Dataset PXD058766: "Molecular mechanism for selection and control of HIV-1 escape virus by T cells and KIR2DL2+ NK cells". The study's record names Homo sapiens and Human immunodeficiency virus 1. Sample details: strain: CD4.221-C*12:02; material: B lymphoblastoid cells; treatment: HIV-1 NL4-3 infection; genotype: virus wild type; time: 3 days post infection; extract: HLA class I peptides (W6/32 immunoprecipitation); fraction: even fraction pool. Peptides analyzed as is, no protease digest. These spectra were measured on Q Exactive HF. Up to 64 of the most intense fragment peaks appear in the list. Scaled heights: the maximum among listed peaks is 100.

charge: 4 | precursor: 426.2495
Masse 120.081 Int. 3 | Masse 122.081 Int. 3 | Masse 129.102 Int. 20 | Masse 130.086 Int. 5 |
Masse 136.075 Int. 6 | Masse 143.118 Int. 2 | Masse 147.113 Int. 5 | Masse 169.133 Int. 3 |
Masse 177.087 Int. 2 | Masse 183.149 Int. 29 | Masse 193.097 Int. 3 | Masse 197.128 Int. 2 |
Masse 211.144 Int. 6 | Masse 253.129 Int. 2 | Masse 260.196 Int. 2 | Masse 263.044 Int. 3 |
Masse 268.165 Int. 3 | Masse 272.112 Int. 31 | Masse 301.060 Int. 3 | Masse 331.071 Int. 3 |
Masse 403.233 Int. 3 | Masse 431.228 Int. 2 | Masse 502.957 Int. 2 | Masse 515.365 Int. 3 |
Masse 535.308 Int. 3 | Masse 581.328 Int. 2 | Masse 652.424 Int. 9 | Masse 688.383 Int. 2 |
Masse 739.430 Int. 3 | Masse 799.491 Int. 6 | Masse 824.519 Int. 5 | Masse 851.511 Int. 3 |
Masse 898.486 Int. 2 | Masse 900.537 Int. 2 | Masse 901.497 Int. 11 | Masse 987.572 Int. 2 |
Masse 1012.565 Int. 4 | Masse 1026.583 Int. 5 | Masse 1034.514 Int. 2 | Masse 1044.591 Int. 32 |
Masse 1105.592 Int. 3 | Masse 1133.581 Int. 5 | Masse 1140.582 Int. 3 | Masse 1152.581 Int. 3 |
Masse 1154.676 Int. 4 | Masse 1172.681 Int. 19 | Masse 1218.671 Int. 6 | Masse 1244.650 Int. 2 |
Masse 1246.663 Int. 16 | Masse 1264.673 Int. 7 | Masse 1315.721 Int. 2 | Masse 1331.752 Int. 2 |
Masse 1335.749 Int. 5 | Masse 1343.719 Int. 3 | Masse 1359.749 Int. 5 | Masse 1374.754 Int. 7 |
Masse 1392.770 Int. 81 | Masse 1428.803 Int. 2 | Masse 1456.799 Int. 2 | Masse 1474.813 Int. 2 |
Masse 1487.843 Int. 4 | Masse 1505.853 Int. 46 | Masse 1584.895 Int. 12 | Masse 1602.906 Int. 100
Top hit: VPIGYKGSTFHRVIK (0.99)
Modifications: none
Theoretical neutral mass: 1700.9726 Da
Precursor mass error: -2.2 ppm
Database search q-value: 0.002
Protein: Peptidyl-prolyl cis-trans isomerase H (PPIH, O43447)
Position in protein: 56-70
Protein's organism: Homo sapiens
Observed mass: 1700.969 Da
Order taken from the database: none
Interpreted peaks:
Masse 120.081 Int. 3 imm(F) | Masse 122.081 Int. 3 none | Masse 129.102 Int. 20 y1-H2O | Masse 130.086 Int. 5 y1-NH3 |
Masse 136.075 Int. 6 imm(Y) | Masse 143.118 Int. 2 none | Masse 147.113 Int. 5 y1 | Masse 169.133 Int. 3 a2 |
Masse 177.087 Int. 2 none | Masse 183.149 Int. 29 int. PI-CO | Masse 193.097 Int. 3 none | Masse 197.128 Int. 2 b2 |
Masse 211.144 Int. 6 int. PI | Masse 253.129 Int. 2 none | Masse 260.196 Int. 2 y2 | Masse 263.044 Int. 3 none |
Masse 268.165 Int. 3 int. PIG | Masse 272.112 Int. 31 none | Masse 301.060 Int. 3 none | Masse 331.071 Int. 3 none |
Masse 403.233 Int. 3 none | Masse 431.228 Int. 2 int. PIGY | Masse 502.957 Int. 2 none | Masse 515.365 Int. 3 y4 |
Masse 535.308 Int. 3 none | Masse 581.328 Int. 2 none | Masse 652.424 Int. 9 y5 | Masse 688.383 Int. 2 y12-NH3^2+ |
Masse 739.430 Int. 3 none | Masse 799.491 Int. 6 y6 | Masse 824.519 Int. 5 none | Masse 851.511 Int. 3 none |
Masse 898.486 Int. 2 none | Masse 900.537 Int. 2 y7 | Masse 901.497 Int. 11 none | Masse 987.572 Int. 2 y8 |
Masse 1012.565 Int. 4 none | Masse 1026.583 Int. 5 y9-H2O | Masse 1034.514 Int. 2 none | Masse 1044.591 Int. 32 y9 |
Masse 1105.592 Int. 3 none | Masse 1133.581 Int. 5 none | Masse 1140.582 Int. 3 none | Masse 1152.581 Int. 3 none |
Masse 1154.676 Int. 4 y10-H2O | Masse 1172.681 Int. 19 y10 | Masse 1218.671 Int. 6 none | Masse 1244.650 Int. 2 none |
Masse 1246.663 Int. 16 none | Masse 1264.673 Int. 7 none | Masse 1315.721 Int. 2 a12 | Masse 1331.752 Int. 2 none |
Masse 1335.749 Int. 5 y11 | Masse 1343.719 Int. 3 b12 | Masse 1359.749 Int. 5 none | Masse 1374.754 Int. 7 y12-H2O |
Masse 1392.770 Int. 81 y12 | Masse 1428.803 Int. 2 none | Masse 1456.799 Int. 2 none | Masse 1474.813 Int. 2 none |
Masse 1487.843 Int. 4 y13-H2O | Masse 1505.853 Int. 46 y13 | Masse 1584.895 Int. 12 y14-H2O | Masse 1602.906 Int. 100 y14